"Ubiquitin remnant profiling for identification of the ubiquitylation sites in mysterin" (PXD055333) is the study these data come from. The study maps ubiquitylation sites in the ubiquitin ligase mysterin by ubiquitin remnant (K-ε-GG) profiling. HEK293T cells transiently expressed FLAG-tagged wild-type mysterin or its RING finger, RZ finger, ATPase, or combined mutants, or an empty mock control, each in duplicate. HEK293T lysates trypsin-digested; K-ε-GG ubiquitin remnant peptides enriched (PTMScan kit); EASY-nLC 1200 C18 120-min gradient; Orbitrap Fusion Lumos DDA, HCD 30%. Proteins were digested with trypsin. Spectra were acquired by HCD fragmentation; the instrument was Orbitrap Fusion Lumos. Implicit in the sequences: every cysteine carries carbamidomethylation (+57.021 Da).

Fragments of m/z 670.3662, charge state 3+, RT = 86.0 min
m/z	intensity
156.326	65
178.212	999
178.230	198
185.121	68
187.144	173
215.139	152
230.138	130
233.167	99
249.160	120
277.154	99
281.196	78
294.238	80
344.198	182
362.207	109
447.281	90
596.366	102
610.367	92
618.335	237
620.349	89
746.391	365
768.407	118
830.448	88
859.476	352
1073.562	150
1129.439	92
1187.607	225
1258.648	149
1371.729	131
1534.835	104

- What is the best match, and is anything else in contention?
  LTFLYLANDVIQNSK(+114.04)R
Est. probability: 99%
Lower-ranked matches: -

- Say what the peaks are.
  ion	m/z
y5	746.391
y6	859.476
y4	618.335
y9	1187.607
b3-H2O	344.198
a2	187.144
b2	215.139
y8	1073.562
y10	1258.648
y11	1371.729
LY-CO internal	249.160
b3	362.207
LY internal	277.154
b5-H2O	620.349

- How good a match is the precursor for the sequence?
  Taking 670.3653 as the calculated m/z, the error equals +1.3 ppm.

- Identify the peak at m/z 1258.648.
  The peak at m/z 1258.648 belongs to y10, i.e. the last 10 residues (ANDVIQNSKR), charge 1+.

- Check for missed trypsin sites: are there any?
  Missed sites: 0.